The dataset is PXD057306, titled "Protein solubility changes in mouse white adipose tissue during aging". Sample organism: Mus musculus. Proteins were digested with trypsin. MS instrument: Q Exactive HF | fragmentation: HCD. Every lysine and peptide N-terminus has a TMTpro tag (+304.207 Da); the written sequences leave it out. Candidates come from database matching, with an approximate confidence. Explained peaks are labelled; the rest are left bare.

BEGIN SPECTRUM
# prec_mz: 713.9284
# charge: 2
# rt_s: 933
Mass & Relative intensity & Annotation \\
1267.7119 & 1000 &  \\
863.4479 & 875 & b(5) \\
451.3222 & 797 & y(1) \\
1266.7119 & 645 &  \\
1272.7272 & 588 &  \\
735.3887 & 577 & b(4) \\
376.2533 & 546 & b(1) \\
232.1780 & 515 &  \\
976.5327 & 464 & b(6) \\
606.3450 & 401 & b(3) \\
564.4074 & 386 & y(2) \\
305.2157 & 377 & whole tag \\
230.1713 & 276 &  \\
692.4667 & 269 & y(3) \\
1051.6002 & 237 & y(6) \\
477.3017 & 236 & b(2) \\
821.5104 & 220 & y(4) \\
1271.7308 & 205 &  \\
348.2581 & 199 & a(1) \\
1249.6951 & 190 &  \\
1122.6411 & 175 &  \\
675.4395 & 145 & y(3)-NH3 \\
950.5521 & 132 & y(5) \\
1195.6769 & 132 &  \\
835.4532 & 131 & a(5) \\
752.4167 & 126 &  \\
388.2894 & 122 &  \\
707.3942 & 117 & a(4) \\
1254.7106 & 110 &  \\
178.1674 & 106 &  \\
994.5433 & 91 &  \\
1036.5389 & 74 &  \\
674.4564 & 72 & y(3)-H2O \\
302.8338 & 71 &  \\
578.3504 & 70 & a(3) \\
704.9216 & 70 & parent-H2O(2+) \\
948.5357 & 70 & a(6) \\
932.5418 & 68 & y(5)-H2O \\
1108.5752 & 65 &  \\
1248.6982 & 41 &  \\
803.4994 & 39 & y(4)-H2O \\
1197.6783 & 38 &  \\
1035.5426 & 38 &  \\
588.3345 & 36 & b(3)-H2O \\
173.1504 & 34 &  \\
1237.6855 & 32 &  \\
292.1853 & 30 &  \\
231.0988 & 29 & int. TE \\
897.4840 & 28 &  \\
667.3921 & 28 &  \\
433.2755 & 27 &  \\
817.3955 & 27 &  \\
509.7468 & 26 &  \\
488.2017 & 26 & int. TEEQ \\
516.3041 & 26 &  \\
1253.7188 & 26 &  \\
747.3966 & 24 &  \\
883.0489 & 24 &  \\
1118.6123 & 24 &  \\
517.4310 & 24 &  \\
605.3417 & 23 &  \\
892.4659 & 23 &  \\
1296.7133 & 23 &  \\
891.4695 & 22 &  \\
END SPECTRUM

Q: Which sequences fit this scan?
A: ATEEQLK [secure]